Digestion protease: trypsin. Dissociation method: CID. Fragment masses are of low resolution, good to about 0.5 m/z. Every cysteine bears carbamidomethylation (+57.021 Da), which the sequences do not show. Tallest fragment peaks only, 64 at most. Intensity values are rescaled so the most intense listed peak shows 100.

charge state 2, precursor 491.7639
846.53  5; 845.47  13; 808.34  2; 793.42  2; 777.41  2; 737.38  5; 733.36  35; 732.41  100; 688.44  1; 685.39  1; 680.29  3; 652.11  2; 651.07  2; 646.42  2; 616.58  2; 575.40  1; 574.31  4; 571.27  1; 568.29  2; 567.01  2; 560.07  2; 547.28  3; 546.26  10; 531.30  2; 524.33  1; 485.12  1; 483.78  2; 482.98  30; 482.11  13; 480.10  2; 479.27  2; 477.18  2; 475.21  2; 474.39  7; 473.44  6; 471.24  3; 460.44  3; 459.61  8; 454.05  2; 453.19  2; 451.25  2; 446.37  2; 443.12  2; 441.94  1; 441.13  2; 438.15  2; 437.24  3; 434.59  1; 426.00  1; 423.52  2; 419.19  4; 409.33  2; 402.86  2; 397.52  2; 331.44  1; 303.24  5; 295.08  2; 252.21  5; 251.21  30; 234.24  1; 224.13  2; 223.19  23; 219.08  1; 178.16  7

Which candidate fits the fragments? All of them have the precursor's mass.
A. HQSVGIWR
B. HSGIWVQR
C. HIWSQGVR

Selected: C, HIWSQGVR. The matched b and y ions number 5 for A, 6 for B and 11 for C.

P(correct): 0.99
Interpreted peaks:
546.26	y5
732.41	y6
845.47	y7
251.21	b2
437.24	b3
808.34	b7
419.19	b3-18
223.19	a2
409.33	a3
482.98	prec-18(2+)
547.28	y5 isotope
733.36	y6 isotope
846.53	y7 isotope